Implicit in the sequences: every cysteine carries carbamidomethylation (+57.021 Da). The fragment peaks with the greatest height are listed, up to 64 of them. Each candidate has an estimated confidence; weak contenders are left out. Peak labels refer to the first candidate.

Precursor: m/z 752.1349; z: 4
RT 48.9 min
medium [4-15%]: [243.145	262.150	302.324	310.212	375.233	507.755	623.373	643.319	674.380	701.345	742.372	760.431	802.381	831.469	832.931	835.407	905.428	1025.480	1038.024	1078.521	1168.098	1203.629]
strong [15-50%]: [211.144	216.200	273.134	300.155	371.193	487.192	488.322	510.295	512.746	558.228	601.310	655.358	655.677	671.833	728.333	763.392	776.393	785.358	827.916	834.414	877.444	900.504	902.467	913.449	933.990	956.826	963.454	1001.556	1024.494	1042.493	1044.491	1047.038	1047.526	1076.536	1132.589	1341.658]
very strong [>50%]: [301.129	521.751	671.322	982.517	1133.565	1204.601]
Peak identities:
  262.15 y2
  375.23 y3
  488.32 y4
  674.38 y6
  834.41 y7
  963.45 y8
  1076.54 y9
  1133.57 y10
  1204.60 y11
  1341.66 y12
  763.39 y14^2+
  827.92 y15^2+
  877.44 y16^2+
  933.99 y17^2+
  982.52 y18^2+
  1047.04 y19^2+
  1168.10 y22^2+
  902.47 y26^3+
  956.83 y27^3+
  301.13 b2
  487.19 b4
  558.23 b5
  671.32 b6
  728.33 b7
  785.36 b8
  913.45 b9
  1042.49 b10
  521.75 b10^2+
  776.39 b15^2+
  832.93 b16^2+
  601.31 b17^3+
  1038.02 y19-18^2+
  1024.49 b10-18
  1025.48 b10-17
  512.75 b10-18^2+
  273.13 a2
  643.32 a6
  211.14 int(PI)
  243.15 int(GGK)
  310.21 int(PIV)
  510.30 int(PIVEA)
  623.37 int(PIVEAI)
Proposed sequence: HYADALGGKEPIVEAIHAGLECGEIISR
How sure: 99%
Modified residues: only the fixed ones
Molecular formula: C131H209N37O42S
Bond coverage: 24 of 27
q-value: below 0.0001
Measured neutral mass: 3004.510 Da
Order taken from the database: A3-D4, G23-E24, S27-R28
Probably mixed in: DALAMTPIDTVLDK, charge 2, m/z 751.89; its peaks: b3 300.16, b4 371.19, y8 900.50, y9 1001.56, y10 1132.59, y11 1203.63

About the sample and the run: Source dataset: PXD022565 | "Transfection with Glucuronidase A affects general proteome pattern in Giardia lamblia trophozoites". The sample was prepared from Giardia duodenalis assemblage B. Experimental condition: strain: WBC6; material: trophozoites; genotype: wild type (untransfected); medium: modified TYI-S-33. The enzyme used for digestion was trypsin. How were the spectra acquired? On Q Exactive HF, using HCD.